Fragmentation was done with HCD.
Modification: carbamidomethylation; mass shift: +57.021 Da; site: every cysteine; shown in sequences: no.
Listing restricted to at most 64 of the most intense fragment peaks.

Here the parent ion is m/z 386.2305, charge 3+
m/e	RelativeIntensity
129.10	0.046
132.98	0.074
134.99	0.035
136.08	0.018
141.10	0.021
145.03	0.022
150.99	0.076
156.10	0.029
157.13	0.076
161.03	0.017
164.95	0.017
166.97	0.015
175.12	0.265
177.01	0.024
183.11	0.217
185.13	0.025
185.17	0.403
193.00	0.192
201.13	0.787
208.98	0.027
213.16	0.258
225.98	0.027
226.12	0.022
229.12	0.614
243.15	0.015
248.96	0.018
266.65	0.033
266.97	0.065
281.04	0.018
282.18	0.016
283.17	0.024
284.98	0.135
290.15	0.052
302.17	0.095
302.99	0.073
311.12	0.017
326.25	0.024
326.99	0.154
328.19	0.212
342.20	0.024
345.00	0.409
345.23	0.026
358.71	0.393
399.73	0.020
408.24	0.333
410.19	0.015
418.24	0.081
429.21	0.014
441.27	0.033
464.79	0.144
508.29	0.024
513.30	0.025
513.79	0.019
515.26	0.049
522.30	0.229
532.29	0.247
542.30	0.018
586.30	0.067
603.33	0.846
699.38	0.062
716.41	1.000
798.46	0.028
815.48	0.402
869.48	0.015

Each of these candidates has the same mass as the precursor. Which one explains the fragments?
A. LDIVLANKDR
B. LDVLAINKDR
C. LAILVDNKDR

Chosen: A (LDIVLANKDR).

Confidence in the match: 99%
Explained peaks: 175.12 is y1, 185.17 is internal IV-CO, 201.13 is a2, 213.16 is internal IV, 229.12 is b2, 243.15 is internal NK, 266.65 is y4^2+, 290.15 is y2, 302.17 is y5^2+, 326.25 is internal IVL, 328.19 is internal DIV, 342.20 is b3, 358.71 is y6^2+, 399.73 is y7-NH3^2+, 408.24 is y7^2+, 418.24 is y3, 429.21 is internal ANKD, 441.27 is b4, 464.79 is y8^2+, 513.79 is y9-NH3^2+, 515.26 is y4-NH3, 522.30 is y9^2+, 532.29 is y4, 586.30 is y5-NH3, 603.33 is y5, 699.38 is y6-NH3, 716.41 is y6, 798.46 is y7-NH3, 815.48 is y7